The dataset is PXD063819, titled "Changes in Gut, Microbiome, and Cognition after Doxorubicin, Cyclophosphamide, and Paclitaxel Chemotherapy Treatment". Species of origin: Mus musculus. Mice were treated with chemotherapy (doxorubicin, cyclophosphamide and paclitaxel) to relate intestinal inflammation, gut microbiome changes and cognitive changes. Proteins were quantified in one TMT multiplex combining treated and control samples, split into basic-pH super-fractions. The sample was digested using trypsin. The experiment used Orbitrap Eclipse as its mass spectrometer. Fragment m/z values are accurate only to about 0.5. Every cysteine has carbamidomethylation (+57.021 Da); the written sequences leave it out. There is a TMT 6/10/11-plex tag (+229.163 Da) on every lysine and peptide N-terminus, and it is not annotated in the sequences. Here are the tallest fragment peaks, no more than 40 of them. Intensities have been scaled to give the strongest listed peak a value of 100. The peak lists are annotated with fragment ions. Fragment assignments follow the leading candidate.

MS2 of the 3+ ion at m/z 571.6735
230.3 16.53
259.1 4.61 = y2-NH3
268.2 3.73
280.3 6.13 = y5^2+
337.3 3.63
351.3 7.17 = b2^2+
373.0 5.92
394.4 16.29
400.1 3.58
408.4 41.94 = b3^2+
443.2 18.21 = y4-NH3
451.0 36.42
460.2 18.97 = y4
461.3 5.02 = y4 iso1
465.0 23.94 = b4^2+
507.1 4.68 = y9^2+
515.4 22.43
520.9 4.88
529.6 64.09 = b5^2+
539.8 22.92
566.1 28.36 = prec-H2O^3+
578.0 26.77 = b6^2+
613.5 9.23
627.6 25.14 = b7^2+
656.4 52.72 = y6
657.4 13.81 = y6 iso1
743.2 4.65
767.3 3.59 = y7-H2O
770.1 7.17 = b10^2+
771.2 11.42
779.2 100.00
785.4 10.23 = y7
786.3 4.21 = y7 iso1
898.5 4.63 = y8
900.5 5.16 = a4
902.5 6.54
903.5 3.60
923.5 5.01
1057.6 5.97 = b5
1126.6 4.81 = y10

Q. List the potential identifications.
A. KNNLEPVPSTR
P(correct): 99%
Could also be: nothing close